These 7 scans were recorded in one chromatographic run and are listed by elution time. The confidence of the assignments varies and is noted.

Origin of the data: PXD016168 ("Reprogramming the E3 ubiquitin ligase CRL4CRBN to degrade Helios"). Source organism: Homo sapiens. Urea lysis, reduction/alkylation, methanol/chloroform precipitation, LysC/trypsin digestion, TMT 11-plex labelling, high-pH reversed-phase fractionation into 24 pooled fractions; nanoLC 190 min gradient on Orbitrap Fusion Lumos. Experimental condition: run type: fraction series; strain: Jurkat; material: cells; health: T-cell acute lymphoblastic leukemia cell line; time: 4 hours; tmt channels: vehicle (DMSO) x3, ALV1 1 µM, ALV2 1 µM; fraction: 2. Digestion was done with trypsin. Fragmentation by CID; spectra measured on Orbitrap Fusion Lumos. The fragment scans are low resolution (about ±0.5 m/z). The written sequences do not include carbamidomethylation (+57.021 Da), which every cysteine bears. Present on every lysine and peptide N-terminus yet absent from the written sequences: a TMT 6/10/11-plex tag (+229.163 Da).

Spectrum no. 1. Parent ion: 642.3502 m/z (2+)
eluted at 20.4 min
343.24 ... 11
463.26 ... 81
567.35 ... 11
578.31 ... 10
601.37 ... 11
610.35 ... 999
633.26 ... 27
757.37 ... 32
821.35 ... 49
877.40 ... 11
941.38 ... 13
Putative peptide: LSM(+15.99)EDSK
Probability: 85%
Identified fragments:
343.24 ... 11 b1
463.26 ... 81 y2
567.35 ... 11 n/a
578.31 ... 10 y3
601.37 ... 11 n/a
610.35 ... 999 n/a
633.26 ... 27 prec-H2O^2+
757.37 ... 32 n/a
821.35 ... 49 b5
877.40 ... 11 n/a
941.38 ... 13 y6

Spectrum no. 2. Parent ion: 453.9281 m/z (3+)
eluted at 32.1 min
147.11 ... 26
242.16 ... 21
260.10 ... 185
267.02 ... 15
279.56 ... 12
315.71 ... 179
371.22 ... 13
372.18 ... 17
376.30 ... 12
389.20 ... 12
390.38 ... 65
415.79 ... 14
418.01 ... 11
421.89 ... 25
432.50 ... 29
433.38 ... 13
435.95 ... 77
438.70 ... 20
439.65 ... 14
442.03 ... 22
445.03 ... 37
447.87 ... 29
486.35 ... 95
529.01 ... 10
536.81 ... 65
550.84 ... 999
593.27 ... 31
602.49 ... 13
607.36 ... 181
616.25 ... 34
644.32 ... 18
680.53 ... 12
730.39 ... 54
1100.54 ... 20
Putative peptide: LEEEIQTLR
Probability: 90%
Identified fragments:
147.11 ... 26 n/a
242.16 ... 21 n/a
260.10 ... 185 n/a
267.02 ... 15 n/a
279.56 ... 12 n/a
315.71 ... 179 y5^2+
371.22 ... 13 n/a
372.18 ... 17 n/a
376.30 ... 12 n/a
389.20 ... 12 n/a
390.38 ... 65 n/a
415.79 ... 14 n/a
418.01 ... 11 n/a
421.89 ... 25 n/a
432.50 ... 29 n/a
433.38 ... 13 n/a
435.95 ... 77 y7-H2O^2+
438.70 ... 20 n/a
439.65 ... 14 n/a
442.03 ... 22 n/a
445.03 ... 37 y7^2+
447.87 ... 29 n/a
486.35 ... 95 b6^2+
529.01 ... 10 n/a
536.81 ... 65 b7^2+
550.84 ... 999 n/a
593.27 ... 31 b8^2+
602.49 ... 13 n/a
607.36 ... 181 n/a
616.25 ... 34 n/a
644.32 ... 18 n/a
680.53 ... 12 n/a
730.39 ... 54 b4
1100.54 ... 20 n/a

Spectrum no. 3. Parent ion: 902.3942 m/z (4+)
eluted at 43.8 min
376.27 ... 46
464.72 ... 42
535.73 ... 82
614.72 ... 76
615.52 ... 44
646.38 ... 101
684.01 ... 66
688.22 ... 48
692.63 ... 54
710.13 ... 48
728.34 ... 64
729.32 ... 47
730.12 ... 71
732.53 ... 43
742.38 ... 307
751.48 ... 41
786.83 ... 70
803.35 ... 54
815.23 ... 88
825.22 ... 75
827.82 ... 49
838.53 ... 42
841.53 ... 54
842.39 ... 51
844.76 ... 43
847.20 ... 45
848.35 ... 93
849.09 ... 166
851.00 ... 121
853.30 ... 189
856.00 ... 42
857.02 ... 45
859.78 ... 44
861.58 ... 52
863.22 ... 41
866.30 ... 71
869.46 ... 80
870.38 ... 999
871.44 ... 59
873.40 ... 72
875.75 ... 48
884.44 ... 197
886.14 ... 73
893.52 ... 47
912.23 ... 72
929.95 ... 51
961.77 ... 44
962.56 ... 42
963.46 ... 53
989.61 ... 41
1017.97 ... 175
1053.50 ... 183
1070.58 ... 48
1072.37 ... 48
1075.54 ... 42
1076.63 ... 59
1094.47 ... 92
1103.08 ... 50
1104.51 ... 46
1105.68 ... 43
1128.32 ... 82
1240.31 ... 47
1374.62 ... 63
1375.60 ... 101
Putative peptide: TDEAPQGAAASSSVAGAVGM(+15.99)TTSGESESDDSEM(+15.99)GR
Probability: 90%
Identified fragments:
376.27 ... 46 n/a
464.72 ... 42 n/a
535.73 ... 82 b9^2+
614.72 ... 76 n/a
615.52 ... 44 n/a
646.38 ... 101 b4
684.01 ... 66 n/a
688.22 ... 48 n/a
692.63 ... 54 n/a
710.13 ... 48 y6
728.34 ... 64 n/a
729.32 ... 47 n/a
730.12 ... 71 n/a
732.53 ... 43 n/a
742.38 ... 307 b14-H2O^2+
751.48 ... 41 n/a
786.83 ... 70 n/a
803.35 ... 54 n/a
815.23 ... 88 b16^2+
825.22 ... 75 y7
827.82 ... 49 n/a
838.53 ... 42 n/a
841.53 ... 54 n/a
842.39 ... 51 n/a
844.76 ... 43 n/a
847.20 ... 45 n/a
848.35 ... 93 n/a
849.09 ... 166 n/a
851.00 ... 121 b17^2+
853.30 ... 189 b6-H2O
856.00 ... 42 n/a
857.02 ... 45 n/a
859.78 ... 44 n/a
861.58 ... 52 n/a
863.22 ... 41 n/a
866.30 ... 71 n/a
869.46 ... 80 n/a
870.38 ... 999 n/a
871.44 ... 59 n/a
873.40 ... 72 n/a
875.75 ... 48 n/a
884.44 ... 197 n/a
886.14 ... 73 n/a
893.52 ... 47 n/a
912.23 ... 72 y8
929.95 ... 51 n/a
961.77 ... 44 n/a
962.56 ... 42 n/a
963.46 ... 53 n/a
989.61 ... 41 y19^2+
1017.97 ... 175 y20^2+
1053.50 ... 183 y21^2+ or b9-NH3
1070.58 ... 48 b9
1072.37 ... 48 n/a
1075.54 ... 42 n/a
1076.63 ... 59 n/a
1094.47 ... 92 n/a
1103.08 ... 50 y22^2+
1104.51 ... 46 n/a
1105.68 ... 43 n/a
1128.32 ... 82 y10
1240.31 ... 47 n/a
1374.62 ... 63 n/a
1375.60 ... 101 n/a

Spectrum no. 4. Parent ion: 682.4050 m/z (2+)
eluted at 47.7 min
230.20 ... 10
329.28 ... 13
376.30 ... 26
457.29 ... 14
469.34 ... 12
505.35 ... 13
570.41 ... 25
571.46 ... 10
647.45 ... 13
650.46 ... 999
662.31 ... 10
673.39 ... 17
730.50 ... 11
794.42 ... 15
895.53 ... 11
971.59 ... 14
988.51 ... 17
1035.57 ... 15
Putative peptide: VQLM(+15.99)AAEK
Probability: 90%
Identified fragments:
230.20 ... 10 n/a
329.28 ... 13 b1
376.30 ... 26 y1
457.29 ... 14 b2
469.34 ... 12 n/a
505.35 ... 13 y2
570.41 ... 25 b3
571.46 ... 10 b3 13C
647.45 ... 13 n/a
650.46 ... 999 n/a
662.31 ... 10 n/a
673.39 ... 17 n/a
730.50 ... 11 n/a
794.42 ... 15 n/a
895.53 ... 11 n/a
971.59 ... 14 n/a
988.51 ... 17 b7
1035.57 ... 15 n/a

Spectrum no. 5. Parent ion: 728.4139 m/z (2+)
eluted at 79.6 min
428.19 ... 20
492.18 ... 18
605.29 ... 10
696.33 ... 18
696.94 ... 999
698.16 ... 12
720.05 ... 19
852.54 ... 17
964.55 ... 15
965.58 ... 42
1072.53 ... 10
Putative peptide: M(+15.99)DLPLAGQPLR
Probability: 60%
Identified fragments:
428.19 ... 20 n/a
492.18 ... 18 n/a
605.29 ... 10 b3
696.33 ... 18 n/a
696.94 ... 999 n/a
698.16 ... 12 n/a
720.05 ... 19 n/a
852.54 ... 17 n/a
964.55 ... 15 n/a
965.58 ... 42 n/a
1072.53 ... 10 n/a

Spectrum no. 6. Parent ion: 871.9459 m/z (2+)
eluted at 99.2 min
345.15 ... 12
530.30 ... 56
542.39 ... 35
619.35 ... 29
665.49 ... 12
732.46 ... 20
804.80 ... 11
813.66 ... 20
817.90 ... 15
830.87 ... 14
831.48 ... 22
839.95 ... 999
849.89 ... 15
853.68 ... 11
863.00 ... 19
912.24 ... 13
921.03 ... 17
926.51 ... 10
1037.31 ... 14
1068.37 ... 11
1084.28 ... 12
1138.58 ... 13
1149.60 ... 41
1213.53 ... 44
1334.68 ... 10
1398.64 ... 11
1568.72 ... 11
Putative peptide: DM(+15.99)LTQTYDLIER
Probability: 90%
Identified fragments:
345.15 ... 12 b1
530.30 ... 56 y4
542.39 ... 35 n/a
619.35 ... 29 n/a
665.49 ... 12 n/a
732.46 ... 20 n/a
804.80 ... 11 n/a
813.66 ... 20 n/a
817.90 ... 15 n/a
830.87 ... 14 n/a
831.48 ... 22 n/a
839.95 ... 999 n/a
849.89 ... 15 n/a
853.68 ... 11 n/a
863.00 ... 19 n/a
912.24 ... 13 n/a
921.03 ... 17 n/a
926.51 ... 10 n/a
1037.31 ... 14 n/a
1068.37 ... 11 n/a
1084.28 ... 12 n/a
1138.58 ... 13 n/a
1149.60 ... 41 n/a
1213.53 ... 44 b8
1334.68 ... 10 n/a
1398.64 ... 11 n/a
1568.72 ... 11 b11

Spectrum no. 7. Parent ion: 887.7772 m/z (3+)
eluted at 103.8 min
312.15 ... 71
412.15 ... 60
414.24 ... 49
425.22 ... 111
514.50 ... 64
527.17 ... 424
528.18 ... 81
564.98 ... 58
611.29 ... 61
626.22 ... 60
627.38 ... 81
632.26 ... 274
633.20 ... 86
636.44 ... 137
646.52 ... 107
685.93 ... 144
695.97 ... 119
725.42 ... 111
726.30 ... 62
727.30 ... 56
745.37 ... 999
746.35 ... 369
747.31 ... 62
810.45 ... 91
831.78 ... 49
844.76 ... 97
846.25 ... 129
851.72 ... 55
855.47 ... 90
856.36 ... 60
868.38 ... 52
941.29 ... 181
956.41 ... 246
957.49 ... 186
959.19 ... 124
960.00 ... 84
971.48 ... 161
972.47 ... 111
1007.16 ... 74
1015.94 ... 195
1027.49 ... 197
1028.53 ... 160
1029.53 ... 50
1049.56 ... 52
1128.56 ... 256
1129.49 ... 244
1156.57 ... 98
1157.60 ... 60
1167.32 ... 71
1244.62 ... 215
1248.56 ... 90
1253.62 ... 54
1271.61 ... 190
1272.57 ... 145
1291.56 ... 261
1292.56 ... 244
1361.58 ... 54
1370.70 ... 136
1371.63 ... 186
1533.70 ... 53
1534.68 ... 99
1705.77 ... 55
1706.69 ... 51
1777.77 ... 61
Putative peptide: VSTDLPEGQDVYTAACNSVIHR
Probability: 99%
Identified fragments:
312.15 ... 71 y2
412.15 ... 60 n/a
414.24 ... 49 n/a
425.22 ... 111 y3
514.50 ... 64 n/a
527.17 ... 424 n/a
528.18 ... 81 n/a
564.98 ... 58 y10^2+
611.29 ... 61 y5
626.22 ... 60 n/a
627.38 ... 81 n/a
632.26 ... 274 b4
633.20 ... 86 b4 13C
636.44 ... 137 b10^2+
646.52 ... 107 y11^2+
685.93 ... 144 b11^2+
695.97 ... 119 y12^2+
725.42 ... 111 y6
726.30 ... 62 y6 13C
727.30 ... 56 n/a
745.37 ... 999 b5
746.35 ... 369 b5 13C
747.31 ... 62 n/a
810.45 ... 91 n/a
831.78 ... 49 n/a
844.76 ... 97 n/a
846.25 ... 129 y15^2+
851.72 ... 55 n/a
855.47 ... 90 n/a
856.36 ... 60 n/a
868.38 ... 52 y7-NH3
941.29 ... 181 n/a
956.41 ... 246 y8
957.49 ... 186 y8 13C
959.19 ... 124 y17^2+
960.00 ... 84 n/a
971.48 ... 161 b7
972.47 ... 111 b7 13C
1007.16 ... 74 n/a
1015.94 ... 195 y18^2+
1027.49 ... 197 y9
1028.53 ... 160 n/a
1029.53 ... 50 n/a
1049.56 ... 52 n/a
1128.56 ... 256 y10
1129.49 ... 244 n/a
1156.57 ... 98 b9
1157.60 ... 60 b9 13C
1167.32 ... 71 n/a
1244.62 ... 215 n/a
1248.56 ... 90 n/a
1253.62 ... 54 b10-H2O
1271.61 ... 190 b10
1272.57 ... 145 b10 13C
1291.56 ... 261 y11
1292.56 ... 244 y11 13C
1361.58 ... 54 n/a
1370.70 ... 136 b11
1371.63 ... 186 n/a
1533.70 ... 53 b12
1534.68 ... 99 n/a
1705.77 ... 55 b14
1706.69 ... 51 b14 13C
1777.77 ... 61 n/a